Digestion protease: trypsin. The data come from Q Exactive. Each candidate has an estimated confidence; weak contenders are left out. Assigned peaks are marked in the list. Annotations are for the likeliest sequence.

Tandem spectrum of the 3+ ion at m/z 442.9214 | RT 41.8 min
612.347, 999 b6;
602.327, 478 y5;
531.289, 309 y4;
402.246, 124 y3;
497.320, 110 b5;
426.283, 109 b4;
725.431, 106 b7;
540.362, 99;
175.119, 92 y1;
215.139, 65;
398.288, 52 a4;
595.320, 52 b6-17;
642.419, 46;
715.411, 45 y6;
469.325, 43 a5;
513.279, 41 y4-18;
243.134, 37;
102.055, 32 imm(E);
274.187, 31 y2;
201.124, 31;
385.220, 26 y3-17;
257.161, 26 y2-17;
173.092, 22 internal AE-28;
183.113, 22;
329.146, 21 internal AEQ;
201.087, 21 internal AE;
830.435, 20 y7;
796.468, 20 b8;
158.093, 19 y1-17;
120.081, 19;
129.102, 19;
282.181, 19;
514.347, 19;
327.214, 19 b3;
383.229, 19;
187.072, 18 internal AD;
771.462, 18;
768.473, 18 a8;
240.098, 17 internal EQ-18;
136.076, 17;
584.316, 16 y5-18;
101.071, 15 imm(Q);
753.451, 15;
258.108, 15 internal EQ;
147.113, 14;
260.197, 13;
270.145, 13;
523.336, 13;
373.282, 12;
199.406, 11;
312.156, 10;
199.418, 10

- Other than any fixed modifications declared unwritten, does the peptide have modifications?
  None to report.

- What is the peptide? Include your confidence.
  1. RLGVADIAEQVR | 99%

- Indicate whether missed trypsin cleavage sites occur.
  Count: 1. Location: after R1.